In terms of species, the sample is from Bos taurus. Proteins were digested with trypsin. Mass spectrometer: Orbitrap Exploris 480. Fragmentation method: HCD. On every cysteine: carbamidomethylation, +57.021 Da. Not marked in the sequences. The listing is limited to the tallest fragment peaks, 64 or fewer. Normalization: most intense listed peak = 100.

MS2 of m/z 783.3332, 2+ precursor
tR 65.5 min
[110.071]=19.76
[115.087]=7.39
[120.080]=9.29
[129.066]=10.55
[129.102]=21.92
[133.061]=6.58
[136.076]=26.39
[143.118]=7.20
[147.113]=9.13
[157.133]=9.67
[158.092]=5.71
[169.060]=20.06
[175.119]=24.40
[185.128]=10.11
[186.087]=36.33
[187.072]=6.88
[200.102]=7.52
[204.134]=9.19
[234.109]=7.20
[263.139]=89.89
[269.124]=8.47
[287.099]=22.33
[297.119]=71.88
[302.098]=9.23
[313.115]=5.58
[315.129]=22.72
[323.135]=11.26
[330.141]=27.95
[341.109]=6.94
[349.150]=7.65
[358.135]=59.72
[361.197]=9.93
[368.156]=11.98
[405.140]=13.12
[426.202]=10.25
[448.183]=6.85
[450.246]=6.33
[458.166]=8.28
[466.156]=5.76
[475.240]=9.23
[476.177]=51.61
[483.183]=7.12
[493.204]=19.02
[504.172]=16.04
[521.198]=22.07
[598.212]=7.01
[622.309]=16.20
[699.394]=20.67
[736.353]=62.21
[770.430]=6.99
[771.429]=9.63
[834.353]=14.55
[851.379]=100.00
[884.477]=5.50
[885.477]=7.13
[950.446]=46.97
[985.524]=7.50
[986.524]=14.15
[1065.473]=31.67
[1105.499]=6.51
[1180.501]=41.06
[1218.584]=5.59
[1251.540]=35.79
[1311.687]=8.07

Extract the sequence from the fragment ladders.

Precursor m/z 783.3332, charge 2+, neutral mass 1564.652 Da.

The y-ion series, read from the C-terminus, with a start of 19.018 (water plus a proton):
y1 175.119: +156.101 = R
y2 361.197: +186.078 = W
y3 475.240: +114.043 = N
y4 622.309: +147.069 = F
y5 736.353: +114.044 = N
y6 851.379: +115.026 = D
y7 950.446: +99.067 = V
y8 1065.473: +115.027 = D
y9 1180.501: +115.028 = D
y10 1251.540: +71.039 = A
Remainder from the last y ion to MH+: 314.12 = a gap that fits Q + W (order open)

b-ion ladder, read starting at the N-terminus, from a single proton (1.007):
b? 187.072: +186.065 = a gap that fits W, or A + D, or E + G (order open)
b? 315.129: +128.057 = Q

What the steps support is (186.065 Da)QADDVDNFNWR; they leave the rest open.

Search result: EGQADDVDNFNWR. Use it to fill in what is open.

186.065 Da is EG, whose residues add up to 186.064.
The peptide's calculated mass is 1564.654 Da.

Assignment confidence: near certain
Marked peaks: 175.119 y1 | 361.197 y2 | 475.240 y3 | 622.309 y4 | 736.353 y5 | 851.379 y6 | 950.446 y7 | 1065.473 y8 | 1180.501 y9 | 1251.540 y10 | 187.072 b2 | 315.129 b3 | 158.092 y1-NH3 | 834.353 y6-NH3 | 169.060 b2-H2O | 297.119 b3-H2O | 368.156 b4-H2O | 483.183 b5-H2O | 598.212 b6-H2O | 186.087 internal-GQ | 200.102 internal-QA | 302.098 internal-ADD | 120.080 F immonium